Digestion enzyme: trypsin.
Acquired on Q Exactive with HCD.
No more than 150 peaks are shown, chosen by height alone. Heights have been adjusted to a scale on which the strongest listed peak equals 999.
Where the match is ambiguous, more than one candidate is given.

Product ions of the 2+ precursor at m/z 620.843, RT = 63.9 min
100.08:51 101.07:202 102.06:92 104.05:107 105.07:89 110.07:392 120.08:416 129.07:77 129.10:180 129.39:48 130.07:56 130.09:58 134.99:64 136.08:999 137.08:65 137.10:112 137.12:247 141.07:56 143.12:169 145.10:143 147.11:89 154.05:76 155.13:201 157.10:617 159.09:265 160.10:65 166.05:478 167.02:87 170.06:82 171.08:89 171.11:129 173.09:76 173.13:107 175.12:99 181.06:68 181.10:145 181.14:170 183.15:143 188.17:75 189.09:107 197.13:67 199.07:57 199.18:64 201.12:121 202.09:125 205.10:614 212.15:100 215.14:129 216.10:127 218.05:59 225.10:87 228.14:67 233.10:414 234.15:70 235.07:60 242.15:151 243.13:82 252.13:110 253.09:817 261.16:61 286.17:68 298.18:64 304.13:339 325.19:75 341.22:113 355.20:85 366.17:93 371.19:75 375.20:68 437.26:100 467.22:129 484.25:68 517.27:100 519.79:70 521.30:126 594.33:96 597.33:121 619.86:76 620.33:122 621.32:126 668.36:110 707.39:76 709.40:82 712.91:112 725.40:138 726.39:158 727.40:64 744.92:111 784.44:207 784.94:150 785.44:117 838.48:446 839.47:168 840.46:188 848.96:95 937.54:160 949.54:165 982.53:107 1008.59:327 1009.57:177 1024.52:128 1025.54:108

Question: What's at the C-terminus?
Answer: K, that is, lysine.

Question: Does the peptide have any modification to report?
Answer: Yes. Present: a heavy SILAC label on K11.

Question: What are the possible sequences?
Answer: TMAVLQIEAEK[Label:13C(6)15N(2)]
Match confidence: 99%

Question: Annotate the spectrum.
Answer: 205.10 [a2], 838.48 [y7], 233.10 [b2], 304.13 [b3], 1008.59 [y9], 137.12 [y1-H2O], 101.07 [imm. Q], 155.13 [y1], 937.54 [y8], 725.40 [y6], 467.22 [y4-NH3], 597.33 [y5], 341.22 [int(VLQ)], 104.05 [imm. M], 102.06 [imm. E], 355.20 [y3], 707.39 [y6-H2O], 371.19 [int(QIE)], 484.25 [y4]

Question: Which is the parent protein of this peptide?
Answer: NADH dehydrogenase [ubiquinone] 1 beta subcomplex subunit 5, mitochondrial (NDUFB5, O43674), residues 136 to 146.